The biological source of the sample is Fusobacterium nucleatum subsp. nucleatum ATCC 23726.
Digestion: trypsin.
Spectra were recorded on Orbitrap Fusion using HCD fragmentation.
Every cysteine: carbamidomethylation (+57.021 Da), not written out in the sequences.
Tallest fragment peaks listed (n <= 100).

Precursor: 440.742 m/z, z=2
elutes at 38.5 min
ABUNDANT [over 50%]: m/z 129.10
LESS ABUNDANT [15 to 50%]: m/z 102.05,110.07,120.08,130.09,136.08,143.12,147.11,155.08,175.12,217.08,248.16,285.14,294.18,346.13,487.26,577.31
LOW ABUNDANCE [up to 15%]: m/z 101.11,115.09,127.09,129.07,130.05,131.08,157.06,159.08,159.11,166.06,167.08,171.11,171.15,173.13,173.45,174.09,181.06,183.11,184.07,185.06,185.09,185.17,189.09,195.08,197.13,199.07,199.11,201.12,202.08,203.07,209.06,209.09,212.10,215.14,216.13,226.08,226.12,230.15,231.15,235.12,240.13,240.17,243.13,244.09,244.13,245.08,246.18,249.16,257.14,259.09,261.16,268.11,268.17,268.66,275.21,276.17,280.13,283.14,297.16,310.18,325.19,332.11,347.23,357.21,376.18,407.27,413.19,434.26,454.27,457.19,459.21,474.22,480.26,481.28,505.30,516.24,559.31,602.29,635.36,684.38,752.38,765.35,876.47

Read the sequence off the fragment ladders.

Precursor m/z 440.742 at 2+ works out to 879.469 Da neutral mass.

y ions in order from the C-terminus, measured from water plus a proton (19.018):
y1 147.11: +128.09 = K
y2 294.18: +147.07 = F
y3 407.27: +113.09 = L/I
y ion 752.38: +345.11 = a gap (residues unknown)
MH+ minus the last y ion: 128.10 = K

b series, read from the N-terminus, beginning at a proton (1.007):
b2 216.13: +215.12 = possibly K + S
b4 474.22: +258.09 = tentatively E + E
What remains between the final b ion and the whole peptide (MH+, less water)? 388.25 = a gap (residues unknown)

From b 216.13, y 752.38 and the neutral mass: 87.03 = S

The steps fix KS[258.09]LFK, where a mass stands for residues that they leave open. Mass does not tell L from I, so L stands for either.

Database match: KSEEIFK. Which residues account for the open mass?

EE accounts for the 258.09 gap (calc. 258.085).
Its calculated mass is 879.470 Da, and the precursor gives 879.469.

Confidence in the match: 99%
Annotated peaks:
129.10 → y1-H2O
147.11 → y1
130.09 → y1-NH3
346.13 → SEE internal
120.08 → imm F
294.18 → y2
102.05 → imm E
752.38 → y6
276.17 → y2-H2O
457.19 → b4-NH3
216.13 → b2
407.27 → y3
459.21 → SEEI internal
474.22 → b4
101.11 → a1
199.11 → b2-NH3